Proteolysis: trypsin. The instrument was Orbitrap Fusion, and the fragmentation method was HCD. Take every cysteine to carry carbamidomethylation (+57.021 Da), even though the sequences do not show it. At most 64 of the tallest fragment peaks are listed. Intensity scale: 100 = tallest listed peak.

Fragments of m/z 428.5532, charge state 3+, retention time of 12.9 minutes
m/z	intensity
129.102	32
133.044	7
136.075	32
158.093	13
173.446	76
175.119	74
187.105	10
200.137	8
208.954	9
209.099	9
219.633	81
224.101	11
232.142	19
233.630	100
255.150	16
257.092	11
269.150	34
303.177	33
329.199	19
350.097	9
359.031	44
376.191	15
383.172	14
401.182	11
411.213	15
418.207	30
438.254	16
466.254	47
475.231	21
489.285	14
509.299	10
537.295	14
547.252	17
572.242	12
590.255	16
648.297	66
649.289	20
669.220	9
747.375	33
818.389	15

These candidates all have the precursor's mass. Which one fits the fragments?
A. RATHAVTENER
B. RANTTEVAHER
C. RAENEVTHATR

The answer is A.

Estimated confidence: 0.99
Fragment matches: [(233.630, "b4++"), (175.119, "y1+"), (648.297, "y5+"), (466.254, "b4+"), (269.150, "b5++"), (747.375, "y6+"), (418.207, "y3+"), (329.199, "b3+"), (547.252, "y4+"), (818.389, "y7+"), (537.295, "b5+"), (158.093, "y1-NH3+"), (401.182, "y3-NH3+"), (509.299, "a5+")]